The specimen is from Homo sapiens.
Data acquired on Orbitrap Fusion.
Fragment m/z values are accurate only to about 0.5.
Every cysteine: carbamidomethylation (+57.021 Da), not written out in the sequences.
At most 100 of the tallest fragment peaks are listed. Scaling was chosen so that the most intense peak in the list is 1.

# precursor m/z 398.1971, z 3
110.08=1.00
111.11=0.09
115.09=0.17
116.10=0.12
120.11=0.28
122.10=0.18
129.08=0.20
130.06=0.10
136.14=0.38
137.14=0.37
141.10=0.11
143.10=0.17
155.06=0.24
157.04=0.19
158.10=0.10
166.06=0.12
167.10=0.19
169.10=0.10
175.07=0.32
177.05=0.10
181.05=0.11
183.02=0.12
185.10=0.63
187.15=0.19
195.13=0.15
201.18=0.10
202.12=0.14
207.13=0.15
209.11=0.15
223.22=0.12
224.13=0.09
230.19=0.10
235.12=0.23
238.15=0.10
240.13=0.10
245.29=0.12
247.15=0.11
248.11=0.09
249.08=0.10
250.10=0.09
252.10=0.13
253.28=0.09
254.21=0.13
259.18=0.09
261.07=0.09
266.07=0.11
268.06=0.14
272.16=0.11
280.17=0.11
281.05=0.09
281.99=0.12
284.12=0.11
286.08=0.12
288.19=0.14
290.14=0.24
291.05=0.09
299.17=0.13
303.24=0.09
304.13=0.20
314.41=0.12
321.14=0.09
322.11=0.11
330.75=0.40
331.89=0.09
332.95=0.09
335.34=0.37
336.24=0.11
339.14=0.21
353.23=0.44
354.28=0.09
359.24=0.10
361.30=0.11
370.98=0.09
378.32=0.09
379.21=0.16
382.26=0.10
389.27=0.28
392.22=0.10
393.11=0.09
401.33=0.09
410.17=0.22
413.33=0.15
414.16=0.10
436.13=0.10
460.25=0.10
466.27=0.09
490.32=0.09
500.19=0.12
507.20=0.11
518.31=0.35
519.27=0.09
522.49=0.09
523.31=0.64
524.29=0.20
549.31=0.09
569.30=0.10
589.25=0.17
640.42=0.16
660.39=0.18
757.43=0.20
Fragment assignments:
185.10: y1+
353.23: y3+
466.27: y4+
523.31: y5+
660.39: y6+
330.75: y6++
757.43: y7+
379.21: y7++
202.12: b2+
175.07: b3++
436.13: b4+
167.10: y1-H2O+
238.15: y2-H2O+
321.14: a3+
335.34: b6++ or y3-H2O+
110.08: imm(H)
354.28: y3+ isotope
524.29: y5+ isotope
Putative peptide: SNM(ox)SPHGLPAR(+10)
Estimated confidence: firm
PTMs: oxidation on M3 and a heavy SILAC label on R11 | Theoretical neutral mass: 1191.5694 Da | Precursor error: +0.1 ppm | Intensity explained: 32% | Backbone bonds with an ion: 8 of 10 | From protein: Metastasis-associated protein MTA1 (MTA1, Q13330) | Location: 446-456 | Precursor neutral mass: 1191.569 Da | Order not shown by the fragments: S1-N2, P9-A10